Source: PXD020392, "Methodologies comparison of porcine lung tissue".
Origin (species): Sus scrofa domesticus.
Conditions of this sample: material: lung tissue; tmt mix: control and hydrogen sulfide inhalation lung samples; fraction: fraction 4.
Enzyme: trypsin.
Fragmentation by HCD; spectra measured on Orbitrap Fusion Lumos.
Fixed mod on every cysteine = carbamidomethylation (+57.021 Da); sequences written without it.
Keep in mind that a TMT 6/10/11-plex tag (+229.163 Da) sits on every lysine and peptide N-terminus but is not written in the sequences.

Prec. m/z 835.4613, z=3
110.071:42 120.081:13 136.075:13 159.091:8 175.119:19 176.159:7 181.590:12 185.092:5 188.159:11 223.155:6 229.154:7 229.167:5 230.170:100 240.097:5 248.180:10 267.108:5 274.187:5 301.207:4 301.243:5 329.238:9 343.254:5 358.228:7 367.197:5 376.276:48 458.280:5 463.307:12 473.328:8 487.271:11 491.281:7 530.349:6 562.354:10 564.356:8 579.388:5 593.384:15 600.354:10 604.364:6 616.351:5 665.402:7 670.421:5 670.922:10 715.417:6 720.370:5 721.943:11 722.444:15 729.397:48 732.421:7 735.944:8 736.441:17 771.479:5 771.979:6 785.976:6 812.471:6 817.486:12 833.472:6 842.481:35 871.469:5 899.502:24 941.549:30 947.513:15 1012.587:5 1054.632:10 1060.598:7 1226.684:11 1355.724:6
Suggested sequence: QELEIVIGDEHISFTTSK (very high)
Formula: C106[13C]8H184N24[15N]2O36 | Theoretical neutral mass: 2503.3576 Da | Precursor error: +1.8 ppm | Explained intensity: 56% | Bonds covered: 16 of 17 | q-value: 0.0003 | Residues the ladder does not order: G8-D9
Explained peaks: 230.170 cleaved tag; 376.276 y1; 729.397 b4; 110.071 H immonium; 842.481 b5; 941.549 b6; 899.502 y6; 120.081 F immonium; 463.307 y2; 1226.684 b9; 487.271 b2; 600.354 b3; 1054.632 b7; 564.356 y3; 358.228 b1; 665.402 y4; 812.471 y5; 1355.724 b10; 223.155 y2-18(2+); 1012.587 y7; 267.108 internal-EH